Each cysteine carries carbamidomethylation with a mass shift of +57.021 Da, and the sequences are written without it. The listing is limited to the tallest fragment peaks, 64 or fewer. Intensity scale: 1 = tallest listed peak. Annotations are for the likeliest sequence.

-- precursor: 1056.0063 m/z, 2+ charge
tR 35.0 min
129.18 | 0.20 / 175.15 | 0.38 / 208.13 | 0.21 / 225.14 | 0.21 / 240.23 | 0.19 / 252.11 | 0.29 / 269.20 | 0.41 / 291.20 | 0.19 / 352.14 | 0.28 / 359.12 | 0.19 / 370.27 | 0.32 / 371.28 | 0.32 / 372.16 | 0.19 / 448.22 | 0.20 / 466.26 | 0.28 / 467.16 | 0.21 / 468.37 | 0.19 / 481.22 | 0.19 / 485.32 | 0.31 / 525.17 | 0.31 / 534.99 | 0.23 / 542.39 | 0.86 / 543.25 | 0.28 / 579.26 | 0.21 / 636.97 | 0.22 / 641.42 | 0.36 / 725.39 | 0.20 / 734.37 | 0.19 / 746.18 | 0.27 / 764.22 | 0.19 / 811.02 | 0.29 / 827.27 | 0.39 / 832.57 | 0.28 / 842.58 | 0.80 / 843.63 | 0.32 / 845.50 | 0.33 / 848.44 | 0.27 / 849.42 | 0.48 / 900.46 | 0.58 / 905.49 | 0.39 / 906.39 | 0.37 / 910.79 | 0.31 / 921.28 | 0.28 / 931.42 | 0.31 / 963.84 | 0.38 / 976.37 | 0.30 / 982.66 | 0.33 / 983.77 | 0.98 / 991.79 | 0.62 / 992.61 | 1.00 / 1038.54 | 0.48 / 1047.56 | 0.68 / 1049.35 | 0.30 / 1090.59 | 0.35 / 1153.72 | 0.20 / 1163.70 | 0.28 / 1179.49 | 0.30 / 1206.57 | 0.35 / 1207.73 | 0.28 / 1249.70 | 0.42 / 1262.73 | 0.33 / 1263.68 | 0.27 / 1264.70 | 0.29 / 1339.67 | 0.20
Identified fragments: y3 = 371.28 | y4 = 485.32 | y5 = 542.39 | y6 = 641.42 | y11 = 1249.70 | b2 = 129.18 | b8 = 725.39 | b3-18 = 208.13 | b6-17 = 481.22 | b9-17 = 845.50 | y5 iso1 = 543.25
Best match: GAPGNTINHATSYWVGNHSK, probability 0.99
Calculated monoisotopic mass: 2109.9980 Da | Share of listed intensity explained: 17% | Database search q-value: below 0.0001 | Order not fixed by the main ion series: G1-A2, P3-N8, A10-W14, H18-K20

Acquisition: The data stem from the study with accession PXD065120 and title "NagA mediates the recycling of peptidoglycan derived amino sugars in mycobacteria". The sample material stems from Mycolicibacterium smegmatis. Experimental condition: material: whole cells; medium: Middlebrook 7H9; time: mid-exponential phase (OD600 0.8); genotype: wild type. Digestion was done with trypsin. The peptides were measured on Orbitrap Fusion. Fragment m/z values are accurate only to about 0.5.